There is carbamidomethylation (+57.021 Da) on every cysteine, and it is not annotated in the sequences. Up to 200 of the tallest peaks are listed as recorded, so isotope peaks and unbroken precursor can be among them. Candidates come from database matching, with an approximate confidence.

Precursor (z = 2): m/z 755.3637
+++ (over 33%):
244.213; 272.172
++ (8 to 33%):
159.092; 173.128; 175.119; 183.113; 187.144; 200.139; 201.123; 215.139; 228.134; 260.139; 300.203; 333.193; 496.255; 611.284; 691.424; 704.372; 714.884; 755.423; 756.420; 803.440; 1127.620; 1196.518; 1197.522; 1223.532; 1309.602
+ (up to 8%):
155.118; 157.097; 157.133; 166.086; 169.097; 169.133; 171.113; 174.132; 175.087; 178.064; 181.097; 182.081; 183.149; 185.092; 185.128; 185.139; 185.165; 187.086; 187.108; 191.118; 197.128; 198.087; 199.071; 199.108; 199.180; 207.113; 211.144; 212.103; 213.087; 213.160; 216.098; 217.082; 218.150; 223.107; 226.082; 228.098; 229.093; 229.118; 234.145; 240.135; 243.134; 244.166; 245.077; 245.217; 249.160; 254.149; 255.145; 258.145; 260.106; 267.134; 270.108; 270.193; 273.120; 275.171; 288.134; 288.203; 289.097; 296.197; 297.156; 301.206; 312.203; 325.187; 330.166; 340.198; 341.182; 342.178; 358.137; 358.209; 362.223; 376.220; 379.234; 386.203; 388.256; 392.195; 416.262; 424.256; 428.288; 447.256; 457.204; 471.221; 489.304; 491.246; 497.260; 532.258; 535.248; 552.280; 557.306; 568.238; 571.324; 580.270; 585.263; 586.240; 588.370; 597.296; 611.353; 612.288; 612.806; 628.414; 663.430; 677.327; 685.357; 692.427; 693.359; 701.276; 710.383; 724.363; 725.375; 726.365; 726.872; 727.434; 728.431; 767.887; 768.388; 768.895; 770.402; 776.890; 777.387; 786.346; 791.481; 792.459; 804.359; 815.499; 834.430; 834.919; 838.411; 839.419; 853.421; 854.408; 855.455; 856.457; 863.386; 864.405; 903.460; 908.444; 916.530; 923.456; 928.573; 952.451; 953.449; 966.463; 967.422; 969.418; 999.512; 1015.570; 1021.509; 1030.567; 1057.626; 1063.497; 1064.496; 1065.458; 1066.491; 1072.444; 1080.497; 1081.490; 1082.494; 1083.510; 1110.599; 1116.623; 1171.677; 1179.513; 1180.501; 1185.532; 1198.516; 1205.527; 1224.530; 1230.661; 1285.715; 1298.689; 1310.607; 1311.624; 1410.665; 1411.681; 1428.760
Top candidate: VTIDENNLDYWK
Estimated probability: 99%
Elemental formula: C68H100N16O23; Monoisotopic mass: 1508.7147 Da; Precursor mass error: -1.2 ppm; Backbone bonds with an ion: 10 of 11; Species: Entamoeba histolytica
Ion assignments:
mz,ion
201.12,b2
1196.52,y9
173.13,a2
1197.52,y9 isotope
183.11,b2-H2O
1309.60,y10
159.09,Imm-W
496.26,y3
611.28,y4
333.19,y2
1081.49,y8
1310.61,y10 isotope
952.45,y7
1082.49,y8 isotope
838.41,y6
953.45,y7 isotope
724.36,y5
1198.52,y9 2nd isotope
1063.50,y8-H2O
612.29,y4 isotope
1410.67,y11
1064.50,y8-H2O isotope
296.20,b3-H2O
1179.51,y9-NH3
839.42,y6 isotope
174.13,a2 isotope
497.26,y3 isotope

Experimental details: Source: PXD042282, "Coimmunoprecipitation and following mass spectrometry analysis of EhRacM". The sample originates from Entamoeba histolytica HM-1:IMSS. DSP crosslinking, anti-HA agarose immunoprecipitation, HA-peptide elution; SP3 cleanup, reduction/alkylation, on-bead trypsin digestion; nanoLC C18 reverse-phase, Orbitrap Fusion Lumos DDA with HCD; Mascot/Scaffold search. Recorded for this sample: strain: HM-1:IMSS; material: trophozoites; genotype: empty vector (pEhEx-HA mock); treatment: DSP crosslinking; medium: BIS medium; extract: anti-HA co-immunoprecipitation eluate. The protein sample was treated with trypsin for digestion. Measurements were performed with Orbitrap Fusion Lumos as the instrument.